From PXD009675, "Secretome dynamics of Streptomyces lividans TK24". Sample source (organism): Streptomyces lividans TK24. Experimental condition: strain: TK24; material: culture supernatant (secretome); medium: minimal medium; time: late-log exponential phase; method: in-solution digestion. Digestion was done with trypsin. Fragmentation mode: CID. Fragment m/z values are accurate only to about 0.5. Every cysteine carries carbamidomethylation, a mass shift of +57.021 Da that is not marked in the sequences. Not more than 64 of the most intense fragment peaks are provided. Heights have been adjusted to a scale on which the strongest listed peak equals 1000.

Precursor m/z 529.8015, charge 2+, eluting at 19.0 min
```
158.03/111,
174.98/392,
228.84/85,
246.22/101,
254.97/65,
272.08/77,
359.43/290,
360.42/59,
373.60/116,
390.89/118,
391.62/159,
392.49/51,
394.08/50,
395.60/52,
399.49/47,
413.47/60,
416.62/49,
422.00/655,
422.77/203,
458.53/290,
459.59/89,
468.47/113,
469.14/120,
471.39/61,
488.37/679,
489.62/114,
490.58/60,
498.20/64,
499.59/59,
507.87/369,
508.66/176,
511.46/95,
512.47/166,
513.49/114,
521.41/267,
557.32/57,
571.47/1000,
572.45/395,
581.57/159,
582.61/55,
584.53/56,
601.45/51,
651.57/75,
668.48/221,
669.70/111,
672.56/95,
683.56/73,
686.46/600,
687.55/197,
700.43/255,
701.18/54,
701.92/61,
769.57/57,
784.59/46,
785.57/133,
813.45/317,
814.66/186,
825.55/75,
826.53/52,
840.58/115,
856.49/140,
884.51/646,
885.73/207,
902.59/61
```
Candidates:
1. TDRDLVLAR	secure
Modified residues: none | Explained intensity: 57% | Backbone bonds with an ion: 7 of 8 | From protein: Secreted esterase (SLIV_22430, A0ABM5R5E8) | Species: Streptomyces lividans | Observed mass: 1057.588 Da | Residues whose order the peaks leave open: T1-D2
Interpreted peaks:
174.98 y1
246.22 y2
359.43 y3
458.53 y4
571.47 y5
686.46 y6
422.00 y7^2+
488.37 b4
601.45 b5
700.43 b6
813.45 b7
884.51 b8
668.48 y6-18
825.55 y7-17
471.39 b4-17
360.42 y3 isotope
459.59 y4 isotope
572.45 y5 isotope
687.55 y6 isotope